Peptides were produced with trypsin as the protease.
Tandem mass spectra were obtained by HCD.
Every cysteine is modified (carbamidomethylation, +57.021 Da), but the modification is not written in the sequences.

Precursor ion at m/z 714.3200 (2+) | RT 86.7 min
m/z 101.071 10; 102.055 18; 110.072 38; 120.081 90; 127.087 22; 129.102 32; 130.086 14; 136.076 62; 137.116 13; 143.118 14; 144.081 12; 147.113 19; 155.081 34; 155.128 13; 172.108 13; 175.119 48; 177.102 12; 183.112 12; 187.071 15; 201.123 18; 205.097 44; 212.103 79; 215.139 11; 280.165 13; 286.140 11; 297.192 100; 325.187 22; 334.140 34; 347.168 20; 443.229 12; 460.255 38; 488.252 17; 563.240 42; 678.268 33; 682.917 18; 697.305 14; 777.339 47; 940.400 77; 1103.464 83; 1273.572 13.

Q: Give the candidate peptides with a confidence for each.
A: GPGLYYVDSEGN(deam)R
Match probability: 0.90

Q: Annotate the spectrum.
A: 297.192 = a4 | 1103.464 = y9 | 212.103 = b3 | 940.400 = y8 | 136.076 = Y immonium | 175.119 = y1 | 777.339 = y7 | 563.240 = y5 | 460.255 = a5 | 155.081 = b2 | 678.268 = y6 | 127.087 = a2 | 325.187 = b4 | 347.168 = y3 | 102.055 = E immonium | 488.252 = b5 | 187.071 = int. EG | 1273.572 = y11

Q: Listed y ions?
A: y1, y3, y5, y6, y7, y8, y9 and y11.

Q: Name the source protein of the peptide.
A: Proteasome subunit beta type-5 (PSMB5, P28074), residues 167 to 179.

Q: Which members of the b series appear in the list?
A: b2, b3, b4 and b5.

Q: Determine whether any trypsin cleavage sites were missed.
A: It has none.